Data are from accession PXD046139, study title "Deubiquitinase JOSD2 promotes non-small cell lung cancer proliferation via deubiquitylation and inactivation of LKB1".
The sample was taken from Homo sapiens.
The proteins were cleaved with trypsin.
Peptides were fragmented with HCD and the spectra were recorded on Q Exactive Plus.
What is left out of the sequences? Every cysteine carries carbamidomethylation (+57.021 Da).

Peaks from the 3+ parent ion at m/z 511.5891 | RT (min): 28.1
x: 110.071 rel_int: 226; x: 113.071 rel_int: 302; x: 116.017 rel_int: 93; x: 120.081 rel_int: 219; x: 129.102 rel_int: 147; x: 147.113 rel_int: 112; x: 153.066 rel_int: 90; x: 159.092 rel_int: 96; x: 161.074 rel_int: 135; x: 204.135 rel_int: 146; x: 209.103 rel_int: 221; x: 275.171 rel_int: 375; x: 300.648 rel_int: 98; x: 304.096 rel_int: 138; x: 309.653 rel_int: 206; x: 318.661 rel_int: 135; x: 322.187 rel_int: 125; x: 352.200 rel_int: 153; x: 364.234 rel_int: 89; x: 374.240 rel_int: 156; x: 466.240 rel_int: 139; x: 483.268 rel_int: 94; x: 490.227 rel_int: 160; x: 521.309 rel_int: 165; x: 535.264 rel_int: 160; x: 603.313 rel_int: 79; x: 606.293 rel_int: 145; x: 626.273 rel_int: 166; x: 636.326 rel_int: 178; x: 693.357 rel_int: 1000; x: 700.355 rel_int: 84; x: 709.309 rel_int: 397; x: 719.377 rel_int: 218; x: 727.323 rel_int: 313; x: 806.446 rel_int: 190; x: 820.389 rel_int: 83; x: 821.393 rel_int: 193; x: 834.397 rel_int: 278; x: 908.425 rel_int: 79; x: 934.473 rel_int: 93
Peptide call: AHLGSCTLGN(deam)FVAGK, 98%
Theoretical neutral mass: 1531.7453 Da
Precursor mass error: +0.1 ppm
Share of listed intensity explained: 57%
Backbone bonds with an ion: 11 of 14
Source protein: Zinc finger protein 512 (ZNF512, Q96ME7)
Position in protein: 425-439
Protein's organism: Homo sapiens
Measured neutral mass: 1531.745 Da
Ions assigned: 147.113 [y1], 204.135 [y2], 275.171 [y3], 374.240 [y4], 521.309 [y5], 693.357 [y7], 806.446 [y8], 606.293 [y12^2], 209.103 [b2], 322.187 [b3], 466.240 [b5], 626.273 [b6], 727.323 [b7], 129.102 [y1-18], 709.309 [b7-18], 110.071 [immonium H], 120.081 [immonium F]